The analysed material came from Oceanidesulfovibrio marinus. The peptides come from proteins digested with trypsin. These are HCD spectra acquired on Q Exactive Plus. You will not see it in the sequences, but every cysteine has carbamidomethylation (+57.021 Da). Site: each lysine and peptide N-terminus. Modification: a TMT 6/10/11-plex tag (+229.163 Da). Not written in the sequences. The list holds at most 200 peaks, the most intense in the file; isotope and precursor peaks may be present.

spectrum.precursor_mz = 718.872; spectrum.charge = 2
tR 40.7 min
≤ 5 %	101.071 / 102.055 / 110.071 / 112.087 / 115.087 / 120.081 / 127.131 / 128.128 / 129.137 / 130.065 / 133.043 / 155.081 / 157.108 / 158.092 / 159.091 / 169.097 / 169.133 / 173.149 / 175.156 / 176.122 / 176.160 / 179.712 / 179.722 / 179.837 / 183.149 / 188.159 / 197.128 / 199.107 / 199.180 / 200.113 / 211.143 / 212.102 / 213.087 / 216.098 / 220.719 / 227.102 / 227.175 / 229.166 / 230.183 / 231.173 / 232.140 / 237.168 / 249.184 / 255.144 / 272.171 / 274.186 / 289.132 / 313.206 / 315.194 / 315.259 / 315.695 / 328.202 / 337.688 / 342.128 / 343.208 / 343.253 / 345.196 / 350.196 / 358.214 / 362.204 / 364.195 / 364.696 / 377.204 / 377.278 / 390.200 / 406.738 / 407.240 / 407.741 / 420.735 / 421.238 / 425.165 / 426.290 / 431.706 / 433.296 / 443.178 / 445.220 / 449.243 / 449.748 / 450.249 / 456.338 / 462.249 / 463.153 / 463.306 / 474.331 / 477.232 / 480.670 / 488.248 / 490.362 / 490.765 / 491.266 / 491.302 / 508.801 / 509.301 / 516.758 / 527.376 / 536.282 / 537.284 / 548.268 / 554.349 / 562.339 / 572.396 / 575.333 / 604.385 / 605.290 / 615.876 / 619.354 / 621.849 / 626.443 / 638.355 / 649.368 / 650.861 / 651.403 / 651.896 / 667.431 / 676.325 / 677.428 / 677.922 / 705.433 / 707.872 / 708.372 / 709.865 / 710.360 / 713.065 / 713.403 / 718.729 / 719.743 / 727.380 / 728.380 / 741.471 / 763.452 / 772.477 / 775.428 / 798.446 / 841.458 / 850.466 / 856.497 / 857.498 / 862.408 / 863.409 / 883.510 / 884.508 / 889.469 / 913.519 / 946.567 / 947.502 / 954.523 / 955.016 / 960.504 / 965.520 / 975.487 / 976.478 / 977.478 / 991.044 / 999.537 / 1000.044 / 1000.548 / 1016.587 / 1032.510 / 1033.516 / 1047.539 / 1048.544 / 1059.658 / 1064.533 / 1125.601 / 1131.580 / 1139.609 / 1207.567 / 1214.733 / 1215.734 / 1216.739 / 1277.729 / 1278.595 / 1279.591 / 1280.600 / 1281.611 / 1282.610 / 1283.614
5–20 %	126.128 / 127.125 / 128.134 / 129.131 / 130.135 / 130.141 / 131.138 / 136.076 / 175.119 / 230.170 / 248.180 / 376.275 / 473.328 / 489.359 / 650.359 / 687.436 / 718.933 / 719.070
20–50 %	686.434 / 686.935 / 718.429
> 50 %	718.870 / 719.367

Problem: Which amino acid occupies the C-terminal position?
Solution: Arginine [R].

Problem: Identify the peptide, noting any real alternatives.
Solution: CSAGAWLGVMR
How sure: 0.99

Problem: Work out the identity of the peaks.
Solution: 112.09: R-NH3 immonium; 126.13: reporter; 127.13: reporter; 127.13: reporter; 128.13: reporter; 128.13: reporter; 129.13: reporter; 129.14: reporter; 130.14: reporter; 130.14: reporter; 131.14: reporter; 133.04: C(cam) immonium; 157.11: y1-H2O+; 158.09: y1-NH3+; 159.09: W immonium; 175.12: y1+; 176.12: y1+ 13C; 230.17: cleaved tag; 231.17: cleaved tag 13C; 289.13: y2-NH3+; 362.20: a1+; 390.20: b1+; 445.22: y4-NH3+; 462.25: y4+; 477.23: b2+; 548.27: b3+; 575.33: y5+; 605.29: b4+; 676.33: b5+; 709.87: p-H2O++; 710.36: p-H2O++ 13C; 718.87: p++; 719.37: p++ 13C; 862.41: b6+; 863.41: b6+ 13C; 889.47: y8+; 960.50: y9+; 975.49: b7+; 1032.51: b8+; 1033.52: b8+ 13C; 1047.54: y10+; 1048.54: y10+ 13C; 1131.58: b9+
Likely also present: M(ox)LQLTDLK, 2+, precursor 718.43. Ions: 376.28: y1+; 489.36: y2+; 604.39: y3+; 705.43: y4+; 947.50: b6+; 1059.66: y7+